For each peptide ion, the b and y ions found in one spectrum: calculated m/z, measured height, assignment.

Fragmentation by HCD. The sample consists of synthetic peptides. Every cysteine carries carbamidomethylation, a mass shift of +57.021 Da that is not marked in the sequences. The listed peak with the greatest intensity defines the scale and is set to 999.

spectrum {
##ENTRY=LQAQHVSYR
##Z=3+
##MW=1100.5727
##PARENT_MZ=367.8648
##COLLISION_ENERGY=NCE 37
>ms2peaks
175.119 (int. 450) y1
242.150 (int. 80) b2
331.174 (int. 330) y5++
338.182 (int. 120) y2
339.190 (int. 10) b6++
395.204 (int. 20) y6++
425.214 (int. 969) y3
430.722 (int. 10) y7++
524.283 (int. 999) y4
661.342 (int. 569) y5
789.400 (int. 140) y6
860.437 (int. 40) y7
}

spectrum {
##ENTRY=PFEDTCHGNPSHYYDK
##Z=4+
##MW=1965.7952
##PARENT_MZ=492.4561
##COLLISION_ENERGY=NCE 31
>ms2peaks
147.113 (int. 719) y1
245.128 (int. 559) b2
262.140 (int. 649) y2
363.166 (int. 400) y5++
425.203 (int. 599) y3
455.209 (int. 819) y7++
489.198 (int. 400) b4
529.703 (int. 779) b9++
540.741 (int. 160) y9++
569.228 (int. 400) b14+++
574.899 (int. 480) y14+++
588.266 (int. 999) y4
609.270 (int. 639) y10++
623.921 (int. 340) y15+++
689.286 (int. 180) y11++
725.325 (int. 619) y5
739.810 (int. 430) y12++
797.323 (int. 859) y13++
812.357 (int. 130) y6
853.339 (int. 370) b14++
861.844 (int. 400) y14++
909.410 (int. 410) y7
1080.474 (int. 180) y9
}

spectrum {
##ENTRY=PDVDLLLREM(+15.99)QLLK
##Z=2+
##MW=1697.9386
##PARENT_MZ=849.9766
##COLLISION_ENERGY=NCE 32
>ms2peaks
147.113 (int. 819) y1
213.087 (int. 879) b2
260.197 (int. 639) y2
312.155 (int. 380) b3
373.281 (int. 200) y3
427.182 (int. 859) b4
501.340 (int. 120) y4
526.293 (int. 120) b9++
540.266 (int. 380) b5
599.810 (int. 180) b10++
636.889 (int. 280) y10++
653.350 (int. 280) b6
663.840 (int. 999) b11++
720.382 (int. 340) b12++
743.937 (int. 679) y12++
801.450 (int. 120) y13++
922.536 (int. 240) b8
1046.603 (int. 140) y8
1051.578 (int. 360) b9
1159.687 (int. 220) y9
1198.614 (int. 140) b10
1326.672 (int. 180) b11
1439.756 (int. 260) b12
1552.840 (int. 180) b13
}

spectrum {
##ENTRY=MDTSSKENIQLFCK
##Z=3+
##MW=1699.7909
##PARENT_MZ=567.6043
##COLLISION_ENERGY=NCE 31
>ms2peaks
147.113 (int. 240) y1
247.075 (int. 869) b2
307.143 (int. 909) y2
348.122 (int. 110) b3
454.212 (int. 669) y3
503.729 (int. 20) b9++
567.296 (int. 729) y4
590.313 (int. 180) y9++
633.829 (int. 340) y10++
677.345 (int. 559) y11++
695.354 (int. 480) y5
727.869 (int. 999) y12++
779.324 (int. 30) b7
785.383 (int. 949) y13++
808.439 (int. 120) y6
893.367 (int. 190) b8
922.482 (int. 220) y7
1006.451 (int. 30) b9
1051.524 (int. 330) y8
1179.619 (int. 60) y9
1266.651 (int. 50) y10
}

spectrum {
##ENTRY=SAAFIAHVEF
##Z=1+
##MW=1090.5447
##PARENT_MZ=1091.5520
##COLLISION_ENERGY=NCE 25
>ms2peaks
230.114 (int. 20) b3
377.182 (int. 100) b4
394.197 (int. 10) y3
490.266 (int. 70) b5
531.256 (int. 450) y4
561.303 (int. 140) b6
602.293 (int. 280) y5
698.362 (int. 689) b7
715.377 (int. 70) y6
797.430 (int. 999) b8
862.446 (int. 60) y7
926.473 (int. 450) b9
933.483 (int. 50) y8
}

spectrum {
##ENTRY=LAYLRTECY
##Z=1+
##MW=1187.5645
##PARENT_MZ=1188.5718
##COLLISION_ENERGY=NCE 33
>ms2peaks
185.128 (int. 140) b2
342.112 (int. 260) y2
348.192 (int. 869) b3
461.276 (int. 140) b4
572.202 (int. 70) y4
617.377 (int. 679) b5
718.425 (int. 110) b6
728.303 (int. 170) y5
841.387 (int. 130) y6
847.467 (int. 999) b7
1004.451 (int. 80) y7
1007.498 (int. 220) b8
}

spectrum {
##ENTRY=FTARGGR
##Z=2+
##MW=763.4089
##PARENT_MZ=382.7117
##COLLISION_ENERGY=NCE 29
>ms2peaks
175.119 (int. 771) y1
249.123 (int. 628) b2
258.654 (int. 371) y5++
289.162 (int. 999) y3
309.178 (int. 657) y6++
476.262 (int. 171) b4
590.305 (int. 342) b6
617.348 (int. 143) y6
}

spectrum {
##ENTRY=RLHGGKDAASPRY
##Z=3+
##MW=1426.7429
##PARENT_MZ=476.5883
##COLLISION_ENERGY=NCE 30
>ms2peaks
204.129 (int. 60) b3++
232.640 (int. 80) b4++
261.151 (int. 80) b5++
270.192 (int. 100) b2
325.198 (int. 959) b6++
382.712 (int. 869) b7++
407.251 (int. 400) b3
418.230 (int. 699) b8++
435.235 (int. 270) y3
453.749 (int. 290) b9++
454.235 (int. 130) y8++
464.273 (int. 150) b4
497.265 (int. 130) b10++
511.257 (int. 120) y10++
521.294 (int. 410) b5
522.267 (int. 639) y4
579.786 (int. 80) y11++
593.304 (int. 889) y5
649.389 (int. 80) b6
664.341 (int. 889) y6
779.368 (int. 999) y7
}

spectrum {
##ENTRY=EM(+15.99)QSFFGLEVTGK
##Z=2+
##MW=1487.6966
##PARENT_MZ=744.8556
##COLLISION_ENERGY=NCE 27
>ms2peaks
147.113 (int. 40) y1
204.134 (int. 210) y2
277.085 (int. 260) b2
305.182 (int. 440) y3
404.250 (int. 240) y4
405.144 (int. 90) b3
492.176 (int. 50) b4
533.293 (int. 290) y5
606.817 (int. 60) y11++
639.244 (int. 30) b5
646.377 (int. 120) y6
680.334 (int. 70) y12++
703.398 (int. 819) y7
786.313 (int. 20) b6
843.334 (int. 10) b7
850.467 (int. 999) y8
956.418 (int. 20) b8
997.535 (int. 539) y9
1084.567 (int. 569) y10
1184.529 (int. 10) b10
1212.626 (int. 410) y11
}

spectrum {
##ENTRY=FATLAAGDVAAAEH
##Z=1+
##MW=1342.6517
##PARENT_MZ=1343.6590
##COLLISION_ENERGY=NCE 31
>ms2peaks
156.077 (int. 749) y1
285.119 (int. 300) y2
320.160 (int. 290) b3
356.156 (int. 599) y3
427.194 (int. 879) y4
433.245 (int. 100) b4
498.231 (int. 999) y5
504.282 (int. 370) b5
575.319 (int. 320) b6
597.299 (int. 669) y6
712.326 (int. 180) y7
747.367 (int. 559) b8
769.348 (int. 609) y8
840.385 (int. 539) y9
846.436 (int. 340) b9
911.422 (int. 380) y10
917.473 (int. 390) b10
988.510 (int. 160) b11
1024.506 (int. 140) y11
1059.547 (int. 110) b12
1125.553 (int. 160) y12
1188.589 (int. 110) b13
}